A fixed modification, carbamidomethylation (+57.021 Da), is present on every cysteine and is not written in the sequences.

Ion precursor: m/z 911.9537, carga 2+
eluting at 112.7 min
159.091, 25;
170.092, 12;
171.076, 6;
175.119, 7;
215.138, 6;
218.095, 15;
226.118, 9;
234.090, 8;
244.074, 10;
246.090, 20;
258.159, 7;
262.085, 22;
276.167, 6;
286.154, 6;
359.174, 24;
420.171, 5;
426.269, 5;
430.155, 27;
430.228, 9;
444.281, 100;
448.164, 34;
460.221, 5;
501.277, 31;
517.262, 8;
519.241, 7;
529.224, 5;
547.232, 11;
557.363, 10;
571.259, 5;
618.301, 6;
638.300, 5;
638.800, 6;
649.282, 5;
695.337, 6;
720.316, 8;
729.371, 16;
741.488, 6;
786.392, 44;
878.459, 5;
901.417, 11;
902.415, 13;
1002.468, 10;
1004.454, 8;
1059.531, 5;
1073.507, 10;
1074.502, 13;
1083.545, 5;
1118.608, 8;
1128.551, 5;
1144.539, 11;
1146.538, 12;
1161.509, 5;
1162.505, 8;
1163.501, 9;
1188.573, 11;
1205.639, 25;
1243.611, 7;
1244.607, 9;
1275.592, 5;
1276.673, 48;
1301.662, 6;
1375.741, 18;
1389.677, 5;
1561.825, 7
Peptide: CTWVASDFDALIPSLK (confidence 0.99)
Mods: only the fixed ones
Molecular formula: C83H127N19O25S
Calculated monoisotopic mass: 1821.8971 Da
Precursor error: -2.3 ppm
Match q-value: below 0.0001
Protein match: Lysine/arginine/ornithine-binding periplasmic protein (argT, P09551)
Position in protein: 67-82
Observed mass: 1821.893 Da
Order not fixed by the main ion series: C1-T2, D7-D9, A10-L11, P13-K16
What each peak is:
- immonium W, 159.091
- a2+, 234.090
- b2-H2O+, 244.074
- int(WV-CO), 258.159
- b2+, 262.085
- int(WV), 286.154
- a3+, 420.171
- y4-H2O+, 426.269
- b3-H2O+, 430.155
- y4+, 444.281
- b3+, 448.164
- a4+, 519.241
- b4-H2O+, 529.224
- b4+, 547.232
- y5+, 557.363
- y7+, 741.488
- y10+, 1118.608
- y11+, 1205.639
- y12+, 1276.673
- y13+, 1375.741
- y14+, 1561.825
Probably co-isolated: NMITGAAQMDGAILVVAATDGPMPQTR (3+, m/z 910.45): y1+ 175.119, b2+ 246.090, y2+ 276.167, b3+ 359.174, b4+ 460.221, y4+ 501.277, y6+ 729.371, y7+ 786.392, y8+ 901.417, y9+ 1002.468, y10+ 1073.507, y11+ 1144.539, y12+ 1243.611

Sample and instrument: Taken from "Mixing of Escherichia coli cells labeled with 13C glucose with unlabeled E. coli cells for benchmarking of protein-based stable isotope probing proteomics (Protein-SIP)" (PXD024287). This one is from Escherichia coli. Proteolysis: trypsin. Acquired on Q Exactive Plus with HCD.